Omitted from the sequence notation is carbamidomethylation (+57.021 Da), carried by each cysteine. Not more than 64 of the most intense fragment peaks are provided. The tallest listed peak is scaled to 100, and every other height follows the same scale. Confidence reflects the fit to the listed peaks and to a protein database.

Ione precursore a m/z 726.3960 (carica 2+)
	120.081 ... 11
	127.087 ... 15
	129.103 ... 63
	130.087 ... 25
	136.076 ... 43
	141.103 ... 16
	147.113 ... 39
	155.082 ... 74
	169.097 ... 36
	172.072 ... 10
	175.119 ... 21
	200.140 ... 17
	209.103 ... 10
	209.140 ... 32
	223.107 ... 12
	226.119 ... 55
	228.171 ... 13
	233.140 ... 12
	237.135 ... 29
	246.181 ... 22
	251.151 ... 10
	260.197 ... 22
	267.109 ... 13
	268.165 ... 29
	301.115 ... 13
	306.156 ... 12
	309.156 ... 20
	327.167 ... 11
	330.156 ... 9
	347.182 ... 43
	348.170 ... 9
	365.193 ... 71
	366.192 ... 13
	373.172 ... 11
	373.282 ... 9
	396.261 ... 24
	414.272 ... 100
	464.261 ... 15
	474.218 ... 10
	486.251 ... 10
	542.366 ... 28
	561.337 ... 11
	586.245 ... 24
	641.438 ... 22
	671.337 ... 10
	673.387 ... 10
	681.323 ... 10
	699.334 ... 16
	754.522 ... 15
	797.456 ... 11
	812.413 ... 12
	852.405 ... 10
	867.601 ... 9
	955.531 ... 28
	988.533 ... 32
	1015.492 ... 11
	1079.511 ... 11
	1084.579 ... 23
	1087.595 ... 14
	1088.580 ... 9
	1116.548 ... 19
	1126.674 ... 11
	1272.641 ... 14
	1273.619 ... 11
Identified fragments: 147.11 y1, 260.20 y2, 373.28 y3, 673.39 y6, 988.53 y9, 1087.60 y10, 365.19 b3, 464.26 b4, 1079.51 b10, 129.10 y1-H2O, 130.09 y1-NH3, 486.25 y9-NH3 2+, 347.18 b3-H2O, 348.17 b3-NH3, 200.14 a2, 301.12 internal EGN, 373.17 internal SVEG
Sequence: NLHVSVEGNEILK (0.99)
Modified residues: none | Bonds covered: 6 of 12 | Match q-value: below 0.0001 | Taxon: Proteus mirabilis | Measured neutral mass: 1450.777 Da

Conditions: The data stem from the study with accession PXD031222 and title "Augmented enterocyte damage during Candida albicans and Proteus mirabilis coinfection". The study's record names Candida albicans and Proteus mirabilis HI4320. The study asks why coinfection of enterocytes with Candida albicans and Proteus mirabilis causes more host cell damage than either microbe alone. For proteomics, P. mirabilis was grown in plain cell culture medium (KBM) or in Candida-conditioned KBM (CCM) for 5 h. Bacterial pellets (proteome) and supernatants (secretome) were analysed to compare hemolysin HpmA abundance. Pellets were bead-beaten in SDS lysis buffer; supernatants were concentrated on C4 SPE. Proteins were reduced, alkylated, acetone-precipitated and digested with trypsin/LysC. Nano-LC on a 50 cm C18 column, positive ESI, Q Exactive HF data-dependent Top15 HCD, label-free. Peptides were generated by digestion with trypsin. The mass spectrometer was Q Exactive HF.